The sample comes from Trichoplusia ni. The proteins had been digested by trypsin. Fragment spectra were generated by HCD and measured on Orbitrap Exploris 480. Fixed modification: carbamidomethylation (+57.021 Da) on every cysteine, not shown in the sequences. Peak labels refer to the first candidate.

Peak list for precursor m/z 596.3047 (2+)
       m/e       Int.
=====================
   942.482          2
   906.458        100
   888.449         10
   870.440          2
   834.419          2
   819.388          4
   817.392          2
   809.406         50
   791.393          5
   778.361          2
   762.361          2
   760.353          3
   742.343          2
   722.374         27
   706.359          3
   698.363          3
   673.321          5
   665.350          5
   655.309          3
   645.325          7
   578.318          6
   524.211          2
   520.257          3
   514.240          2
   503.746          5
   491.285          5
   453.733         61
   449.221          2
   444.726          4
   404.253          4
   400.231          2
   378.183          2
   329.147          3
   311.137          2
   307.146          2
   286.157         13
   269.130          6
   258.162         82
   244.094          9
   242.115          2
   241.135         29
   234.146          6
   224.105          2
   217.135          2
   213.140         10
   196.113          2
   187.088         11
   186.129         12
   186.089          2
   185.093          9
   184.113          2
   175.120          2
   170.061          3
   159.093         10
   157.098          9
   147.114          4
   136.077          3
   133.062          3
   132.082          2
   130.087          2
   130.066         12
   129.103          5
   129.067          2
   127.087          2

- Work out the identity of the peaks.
  147.114  y1
234.146  y2
404.253  y4
491.285  y5
578.318  y6
665.350  y7
722.374  y8
809.406  y9
906.458  y10
453.733  y10++
286.157  b2
129.103  y1-H2O
130.087  y1-NH3
791.393  y9-H2O
888.449  y10-H2O
444.726  y10-H2O++
258.162  a2
157.098  int PS-CO
185.093  int PS
224.105  int PSG-H2O
242.115  int PSG
329.147  int PSGS
159.093  imm. W

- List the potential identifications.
  1. WVPSGSSSGLSK | almost certain

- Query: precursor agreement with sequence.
  Calc. m/z 596.3039, error +1.4 ppm.